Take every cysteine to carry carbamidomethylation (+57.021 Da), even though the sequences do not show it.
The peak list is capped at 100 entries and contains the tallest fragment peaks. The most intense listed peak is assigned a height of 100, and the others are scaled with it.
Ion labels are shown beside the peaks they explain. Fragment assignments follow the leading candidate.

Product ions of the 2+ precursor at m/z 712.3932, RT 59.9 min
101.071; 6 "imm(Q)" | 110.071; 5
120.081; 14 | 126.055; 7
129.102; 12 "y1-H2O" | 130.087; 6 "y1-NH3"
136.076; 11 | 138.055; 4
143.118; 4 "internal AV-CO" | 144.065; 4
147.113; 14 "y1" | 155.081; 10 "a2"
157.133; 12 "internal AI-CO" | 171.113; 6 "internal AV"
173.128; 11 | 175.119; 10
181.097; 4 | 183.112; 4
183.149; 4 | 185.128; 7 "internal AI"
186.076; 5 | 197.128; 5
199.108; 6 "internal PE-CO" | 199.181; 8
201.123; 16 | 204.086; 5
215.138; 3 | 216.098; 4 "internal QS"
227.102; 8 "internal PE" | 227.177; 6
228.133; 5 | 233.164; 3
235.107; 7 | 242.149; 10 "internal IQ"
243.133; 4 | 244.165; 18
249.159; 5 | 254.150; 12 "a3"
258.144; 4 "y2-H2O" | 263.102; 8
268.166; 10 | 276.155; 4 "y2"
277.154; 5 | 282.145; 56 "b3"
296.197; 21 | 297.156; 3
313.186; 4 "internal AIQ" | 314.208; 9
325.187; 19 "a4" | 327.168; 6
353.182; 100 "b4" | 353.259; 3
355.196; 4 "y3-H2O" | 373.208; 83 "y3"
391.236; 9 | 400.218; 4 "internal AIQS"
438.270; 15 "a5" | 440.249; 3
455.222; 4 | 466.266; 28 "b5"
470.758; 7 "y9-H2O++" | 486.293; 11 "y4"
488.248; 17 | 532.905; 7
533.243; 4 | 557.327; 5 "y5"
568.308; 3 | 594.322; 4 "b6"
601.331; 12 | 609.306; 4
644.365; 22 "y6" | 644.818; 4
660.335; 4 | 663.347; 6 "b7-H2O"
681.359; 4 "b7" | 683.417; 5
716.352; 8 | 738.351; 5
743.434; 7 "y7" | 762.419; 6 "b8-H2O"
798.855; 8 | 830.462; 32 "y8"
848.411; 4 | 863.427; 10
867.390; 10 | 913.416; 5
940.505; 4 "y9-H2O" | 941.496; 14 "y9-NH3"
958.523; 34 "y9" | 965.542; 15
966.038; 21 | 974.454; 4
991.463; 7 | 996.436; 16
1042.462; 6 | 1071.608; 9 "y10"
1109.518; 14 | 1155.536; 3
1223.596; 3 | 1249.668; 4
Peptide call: (pyro)-QAVAIQSVSALPEK
Reliability: 99%
Not ruled out: none
Modified residues: cyclisation to pyroglutamate on the N-terminus | Elemental formula: C63H106N16O21 | Theoretical neutral mass: 1422.7718 Da | Mass error: +0.0 ppm | Matched intensity: 57% | Organism: Psylliodes chrysocephalus

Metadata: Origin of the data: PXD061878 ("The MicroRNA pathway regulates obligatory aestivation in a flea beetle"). The sample was taken from Psylliodes chrysocephalus. The study asks whether the microRNA pathway regulates obligatory summer dormancy (aestivation) in the cabbage stem flea beetle. Female adults fed dsRNA against Dicer-1 and Drosha, or control dsRNA against GFP, were sampled before aestivation (5 days) and during aestivation (15 days), with controls also at 30 days. Whole-body proteomes were compared by label-free quantification. Recorded for this sample: material: whole body, adult females (pool of 4). Proteolysis: trypsin. Instrument used: Q Exactive. Fragmentation used: HCD.